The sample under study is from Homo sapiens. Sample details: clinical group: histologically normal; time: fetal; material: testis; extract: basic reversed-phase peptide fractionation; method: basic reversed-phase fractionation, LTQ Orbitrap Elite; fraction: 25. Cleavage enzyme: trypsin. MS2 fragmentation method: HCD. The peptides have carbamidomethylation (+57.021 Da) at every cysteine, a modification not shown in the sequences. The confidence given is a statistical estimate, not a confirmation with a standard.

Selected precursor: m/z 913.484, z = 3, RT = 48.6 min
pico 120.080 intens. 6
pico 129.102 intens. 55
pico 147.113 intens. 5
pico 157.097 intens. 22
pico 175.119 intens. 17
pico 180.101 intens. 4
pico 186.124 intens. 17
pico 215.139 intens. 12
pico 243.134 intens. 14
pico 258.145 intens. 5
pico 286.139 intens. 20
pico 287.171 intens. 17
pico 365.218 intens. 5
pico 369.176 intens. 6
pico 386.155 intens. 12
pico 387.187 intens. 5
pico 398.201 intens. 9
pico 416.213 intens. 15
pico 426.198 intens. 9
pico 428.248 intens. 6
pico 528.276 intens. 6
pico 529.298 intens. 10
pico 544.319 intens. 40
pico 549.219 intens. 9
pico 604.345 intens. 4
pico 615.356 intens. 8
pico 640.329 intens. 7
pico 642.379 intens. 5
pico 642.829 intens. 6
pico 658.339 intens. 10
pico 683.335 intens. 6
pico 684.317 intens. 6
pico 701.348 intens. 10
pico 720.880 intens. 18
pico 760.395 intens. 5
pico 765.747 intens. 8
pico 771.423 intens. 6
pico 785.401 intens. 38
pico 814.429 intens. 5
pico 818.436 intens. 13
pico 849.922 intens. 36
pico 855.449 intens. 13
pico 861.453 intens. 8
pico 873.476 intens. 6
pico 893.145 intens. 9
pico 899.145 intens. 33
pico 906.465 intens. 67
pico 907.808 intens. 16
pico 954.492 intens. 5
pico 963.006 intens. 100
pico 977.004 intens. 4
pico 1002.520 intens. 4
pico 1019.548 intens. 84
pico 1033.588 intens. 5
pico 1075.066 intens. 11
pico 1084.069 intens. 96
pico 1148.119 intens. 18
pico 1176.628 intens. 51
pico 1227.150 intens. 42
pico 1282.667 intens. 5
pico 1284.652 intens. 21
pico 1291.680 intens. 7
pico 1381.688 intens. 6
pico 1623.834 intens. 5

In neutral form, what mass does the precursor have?
2737.430 Da. Working: subtract the proton mass 1.00728 from the m/z, then multiply by 3.

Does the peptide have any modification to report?
Yes, record carbamylation on the N-terminus.

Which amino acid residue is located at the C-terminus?
Arginine (R)

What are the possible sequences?
(carb)-LETGKEIIIEERPGQELTDVNGVR [secure, 99%]

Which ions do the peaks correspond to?
ion	m/z
y17^2+	963.006
y19^2+	1084.069
y18^2+	1019.548
y16^2+	906.465
a1	129.102
y21^2+	1176.628
y22^2+	1227.150
y5	544.319
y14^2+	785.401
y15^2+	849.922
b1	157.097
y12	1284.652
b2	286.139
y20^2+	1148.119
y13^2+	720.880
internal GK	186.124
y1	175.119
internal TGK	287.171
precursor-NH3^3+	907.808
internal ETGK	416.213
internal EI	243.134
y22^3+	818.436
internal LT	215.139
y19-H2O^2+	1075.066
b6	701.348
b4-H2O	426.198
y23^3+	861.453
y23^2+	1291.680
y8	873.476
b3-H2O	369.176
y12^2+	642.829
b6-H2O	683.335
internal IEER	528.276
internal GKEI	428.248
b6-NH3	684.317
b23^2+	1282.667
b7	814.429
y7	760.395
a2	258.145
y17-NH3^2+	954.492
b3	387.187
y9	1002.520